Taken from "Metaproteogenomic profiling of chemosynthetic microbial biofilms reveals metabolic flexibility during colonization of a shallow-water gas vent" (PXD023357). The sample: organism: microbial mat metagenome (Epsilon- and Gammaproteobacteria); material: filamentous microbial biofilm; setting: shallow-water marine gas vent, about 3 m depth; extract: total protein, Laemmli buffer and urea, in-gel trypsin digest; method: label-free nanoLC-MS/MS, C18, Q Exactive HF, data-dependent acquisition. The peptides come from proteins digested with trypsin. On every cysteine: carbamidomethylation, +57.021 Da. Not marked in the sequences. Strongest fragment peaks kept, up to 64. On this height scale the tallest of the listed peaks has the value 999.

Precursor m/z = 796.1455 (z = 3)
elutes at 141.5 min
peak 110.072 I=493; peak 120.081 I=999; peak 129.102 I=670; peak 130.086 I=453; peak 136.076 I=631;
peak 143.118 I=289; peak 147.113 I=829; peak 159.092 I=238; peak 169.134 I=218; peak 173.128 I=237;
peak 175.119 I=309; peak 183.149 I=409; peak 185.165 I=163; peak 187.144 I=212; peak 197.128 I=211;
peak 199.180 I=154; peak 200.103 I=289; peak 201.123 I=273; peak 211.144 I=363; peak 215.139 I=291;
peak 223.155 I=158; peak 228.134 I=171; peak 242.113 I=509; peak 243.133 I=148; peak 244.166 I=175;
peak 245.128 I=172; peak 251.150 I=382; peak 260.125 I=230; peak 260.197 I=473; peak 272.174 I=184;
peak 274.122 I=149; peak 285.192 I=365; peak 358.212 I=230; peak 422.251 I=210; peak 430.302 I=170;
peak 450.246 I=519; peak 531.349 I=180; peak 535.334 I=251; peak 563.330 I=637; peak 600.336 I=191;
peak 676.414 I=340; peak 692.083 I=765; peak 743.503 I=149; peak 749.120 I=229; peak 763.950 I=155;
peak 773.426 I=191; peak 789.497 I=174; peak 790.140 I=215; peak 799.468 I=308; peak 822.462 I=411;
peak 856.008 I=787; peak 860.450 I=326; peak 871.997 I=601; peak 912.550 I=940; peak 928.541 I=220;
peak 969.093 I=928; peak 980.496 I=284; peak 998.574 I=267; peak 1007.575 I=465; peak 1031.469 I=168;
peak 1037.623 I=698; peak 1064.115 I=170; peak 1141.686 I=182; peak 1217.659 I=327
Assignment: AAGIHLILATQRPSVDVITGLIK
Probability correct: 50%
Alternative assignments: AAGLHLILATQRPSVDVITGLIK - 50%
Fragment ions (best match): imm(H) (110.07), y1-H2O (129.10), y1-NH3 (130.09), y1 (147.11), y3^2 (187.14), internal IT-H2O (197.13), b3 (200.10), internal IT (215.14), internal IH-CO (223.16), internal IH (251.15), y2 (260.20), a5 (422.25), y4 (430.30), b5 (450.25), y5 (531.35), a6 (535.33), b6 (563.33), b7 (676.41), y7 (743.50), y14^2 (763.95), b8 (789.50), prec-H2O^3 (790.14), y15^2 (799.47), b16^2 (822.46), y16^2 (856.01), b17^2 (872.00), y17^2 (912.55), b18^2 (928.54), y18^2 (969.09), b20-H2O^2 (998.57), b20^2 (1007.58), y19^2 (1037.62), b21^2 (1064.12), y11 (1141.69)